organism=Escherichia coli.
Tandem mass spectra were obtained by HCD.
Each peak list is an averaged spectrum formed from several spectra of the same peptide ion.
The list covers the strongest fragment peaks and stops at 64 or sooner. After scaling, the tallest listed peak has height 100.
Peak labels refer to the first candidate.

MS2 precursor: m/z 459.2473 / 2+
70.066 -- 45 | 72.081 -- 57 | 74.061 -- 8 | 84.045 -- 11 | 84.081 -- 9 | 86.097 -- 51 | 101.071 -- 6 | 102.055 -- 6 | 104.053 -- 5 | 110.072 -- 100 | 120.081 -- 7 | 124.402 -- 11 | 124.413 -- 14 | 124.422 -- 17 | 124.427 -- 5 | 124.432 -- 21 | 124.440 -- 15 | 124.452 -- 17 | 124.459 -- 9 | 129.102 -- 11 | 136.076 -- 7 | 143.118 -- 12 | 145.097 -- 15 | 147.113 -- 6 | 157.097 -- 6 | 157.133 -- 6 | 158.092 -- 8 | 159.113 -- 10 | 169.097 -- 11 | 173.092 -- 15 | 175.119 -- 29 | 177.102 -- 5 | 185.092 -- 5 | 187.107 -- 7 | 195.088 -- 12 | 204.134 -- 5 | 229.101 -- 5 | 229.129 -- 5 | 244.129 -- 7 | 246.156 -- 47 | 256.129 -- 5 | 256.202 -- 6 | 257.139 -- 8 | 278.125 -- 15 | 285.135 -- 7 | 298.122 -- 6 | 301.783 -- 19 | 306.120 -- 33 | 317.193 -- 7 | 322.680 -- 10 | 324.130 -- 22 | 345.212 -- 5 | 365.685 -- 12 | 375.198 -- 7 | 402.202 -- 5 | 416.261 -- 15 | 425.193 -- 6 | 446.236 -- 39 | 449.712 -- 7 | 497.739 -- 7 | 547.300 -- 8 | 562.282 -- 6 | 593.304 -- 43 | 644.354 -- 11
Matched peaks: 70.066 -> imm(P); 72.081 -> imm(V); 104.053 -> imm(M); 158.092 -> y1-NH3; 159.113 -> a2; 169.097 -> b2-H2O; 175.119 -> y1; 187.107 -> b2; 229.129 -> y2-NH3; 246.156 -> y2; 256.129 -> b3-H2O; 317.193 -> y3; 322.680 -> y6++; 416.261 -> y4; 547.300 -> y5; 644.354 -> y6
Suggested sequence: VSSPMVAAR (confidence 99%)
Elemental formula: C38H68N12O12S | Calculated mass: 916.4800 Da | Share of listed intensity explained: 29% | Backbone bonds with an ion: 7 of 8